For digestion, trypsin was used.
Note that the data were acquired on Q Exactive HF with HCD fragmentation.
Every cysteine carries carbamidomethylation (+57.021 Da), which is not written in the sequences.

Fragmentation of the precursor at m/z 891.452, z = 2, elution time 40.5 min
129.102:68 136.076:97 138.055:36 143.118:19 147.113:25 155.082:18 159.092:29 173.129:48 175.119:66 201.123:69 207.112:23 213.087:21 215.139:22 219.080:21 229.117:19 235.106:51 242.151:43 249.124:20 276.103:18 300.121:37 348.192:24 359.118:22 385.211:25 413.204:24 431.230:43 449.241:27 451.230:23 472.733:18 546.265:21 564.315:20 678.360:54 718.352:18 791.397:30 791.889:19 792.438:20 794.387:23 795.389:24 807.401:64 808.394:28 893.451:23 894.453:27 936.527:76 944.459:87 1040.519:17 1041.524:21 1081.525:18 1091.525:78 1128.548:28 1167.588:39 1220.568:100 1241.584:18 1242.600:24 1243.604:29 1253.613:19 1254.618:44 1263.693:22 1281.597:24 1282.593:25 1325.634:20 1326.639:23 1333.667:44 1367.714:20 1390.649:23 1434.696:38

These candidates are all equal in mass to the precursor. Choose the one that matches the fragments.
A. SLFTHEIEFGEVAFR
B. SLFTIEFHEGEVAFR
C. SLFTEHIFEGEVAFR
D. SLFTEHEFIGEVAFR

The answer is B. b and y ion matches: 8 for A, 14 for B, 9 for C and 8 for D.

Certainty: 90%
Interpreted peaks: y10 1220.568, y8 944.459, y9 1091.525, b2 201.123, y1 175.119, y7 807.401, y6 678.360, a2 173.129, y11 1333.667, b4-H2O 431.230, y12 1434.696, y13++ 791.397, b4 449.241, b14-H2O++ 795.389, b3 348.192, y9++ 546.265, y8++ 472.733